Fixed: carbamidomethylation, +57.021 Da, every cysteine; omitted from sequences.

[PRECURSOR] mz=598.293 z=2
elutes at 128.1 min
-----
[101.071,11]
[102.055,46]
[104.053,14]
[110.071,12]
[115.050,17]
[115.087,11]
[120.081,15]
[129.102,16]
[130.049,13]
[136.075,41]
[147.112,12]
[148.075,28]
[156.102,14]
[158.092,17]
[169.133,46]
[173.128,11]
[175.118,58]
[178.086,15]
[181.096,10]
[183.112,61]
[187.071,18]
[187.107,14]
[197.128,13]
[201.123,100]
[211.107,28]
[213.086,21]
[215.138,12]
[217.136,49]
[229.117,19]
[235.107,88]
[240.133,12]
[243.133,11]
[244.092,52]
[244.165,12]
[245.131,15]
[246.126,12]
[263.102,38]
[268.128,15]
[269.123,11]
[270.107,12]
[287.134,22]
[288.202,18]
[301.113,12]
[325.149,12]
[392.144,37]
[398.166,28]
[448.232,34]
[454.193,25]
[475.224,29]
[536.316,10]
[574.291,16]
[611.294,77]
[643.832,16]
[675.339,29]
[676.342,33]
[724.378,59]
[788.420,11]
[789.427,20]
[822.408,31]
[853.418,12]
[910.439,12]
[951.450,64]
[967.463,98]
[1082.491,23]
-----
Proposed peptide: EVGGELYCLR
Assignment confidence: 0.99
Elemental formula: C51H82N14O17S
Calculated monoisotopic mass: 1194.5703 Da
Bonds covered: 8 of 9
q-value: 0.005
Precursor neutral mass: 1194.571 Da
Order not fixed by the main ion series: E1-V2
Labelled peaks: 102.055 -> a1 | 115.050 -> internal GG | 136.075 -> Imm-Y | 158.092 -> y1-NH3 | 175.118 -> y1 | 187.071 -> internal GE | 201.123 -> a2 | 211.107 -> b2-H2O | 215.138 -> internal EL-CO | 229.117 -> b2 | 243.133 -> internal EL | 244.092 -> internal GGE | 268.128 -> b3-H2O | 288.202 -> y2 | 325.149 -> b4-H2O | 448.232 -> y3 | 454.193 -> b5-H2O | 475.224 -> y8-H2O^2+ | 611.294 -> y4 | 724.378 -> y5 | 853.418 -> y6 | 910.439 -> y7 | 967.463 -> y8

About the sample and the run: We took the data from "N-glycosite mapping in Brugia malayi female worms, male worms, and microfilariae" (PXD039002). The origin of the sample is Brugia malayi. Recorded for this sample: material: whole worms; time: adult male; treatment: PNGase F deglycosylation in 18O water; extract: total tryptic peptides (no enrichment). Digest: trypsin. Data were collected on Q Exactive.